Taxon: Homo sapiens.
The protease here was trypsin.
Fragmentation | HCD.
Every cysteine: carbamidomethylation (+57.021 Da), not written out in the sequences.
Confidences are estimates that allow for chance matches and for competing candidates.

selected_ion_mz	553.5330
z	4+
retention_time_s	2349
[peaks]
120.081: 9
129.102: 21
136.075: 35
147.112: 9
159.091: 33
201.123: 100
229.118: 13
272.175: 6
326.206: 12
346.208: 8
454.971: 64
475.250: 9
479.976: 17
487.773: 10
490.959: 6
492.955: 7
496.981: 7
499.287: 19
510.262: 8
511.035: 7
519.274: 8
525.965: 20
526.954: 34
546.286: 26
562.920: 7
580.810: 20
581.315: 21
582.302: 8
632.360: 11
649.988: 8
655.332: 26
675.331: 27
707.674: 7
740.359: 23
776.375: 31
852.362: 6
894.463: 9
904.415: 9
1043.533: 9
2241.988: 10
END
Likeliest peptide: DLWIHEQQVATLTEAEAQK with an M+1 precursor (prob. 0.90)
Mods: none; Intensity explained: 45%; Backbone bonds with an ion: 8 of 18; Species: Homo sapiens; Residues whose order the peaks leave open: D1-L2, W3-Q8, V9-L12, A17-Q18
Assignments: 129.102 [y1-H2O+], 147.112 [y1+], 159.091 [immonium W], 201.123 [a2+], 229.118 [b2+], 346.208 [y3+], 475.250 [y4+], 546.286 [y5+], 580.810 [y11++], 581.315 [y11++ isotope], 675.331 [y6+], 776.375 [y7+], 1043.533 [y10-H2O+]